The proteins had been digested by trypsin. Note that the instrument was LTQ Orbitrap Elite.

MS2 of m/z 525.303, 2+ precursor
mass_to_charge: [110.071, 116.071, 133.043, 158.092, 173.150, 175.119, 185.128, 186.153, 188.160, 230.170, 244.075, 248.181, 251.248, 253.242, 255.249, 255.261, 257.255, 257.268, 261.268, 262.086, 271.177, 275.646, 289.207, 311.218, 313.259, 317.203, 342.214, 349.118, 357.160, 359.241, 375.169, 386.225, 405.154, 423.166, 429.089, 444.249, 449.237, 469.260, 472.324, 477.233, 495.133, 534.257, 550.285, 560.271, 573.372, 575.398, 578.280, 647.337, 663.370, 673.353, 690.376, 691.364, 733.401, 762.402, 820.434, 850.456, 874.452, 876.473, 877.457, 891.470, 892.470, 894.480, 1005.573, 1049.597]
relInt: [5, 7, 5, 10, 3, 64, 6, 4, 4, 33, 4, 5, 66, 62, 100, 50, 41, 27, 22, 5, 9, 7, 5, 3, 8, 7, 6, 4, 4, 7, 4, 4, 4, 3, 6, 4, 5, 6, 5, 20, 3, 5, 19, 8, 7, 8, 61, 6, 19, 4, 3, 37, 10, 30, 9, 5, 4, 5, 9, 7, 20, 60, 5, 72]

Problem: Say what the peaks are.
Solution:
ion	m/z
y1+	175.12
y3+	359.24
y4+	472.32
y5+	573.37
y6+	733.40
b1+	317.20
b2+	477.23
b3+	578.28
b4+	691.36
b5+	762.40
y1-NH3+	158.09
y2-NH3+	271.18
y3-NH3+	342.21
b3-H2O+	560.27
b4-H2O+	673.35
a1+	289.21
a2+	449.24
a3+	550.29
a4+	663.37
prec+	1049.60
internal-C(cam)TI-H2O	357.16
internal-C(cam)TI	375.17
immonium C(cam)	133.04
whole tag	230.17

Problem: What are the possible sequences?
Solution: (tmt)-SC(cam)TIAIR
Conf.: almost certain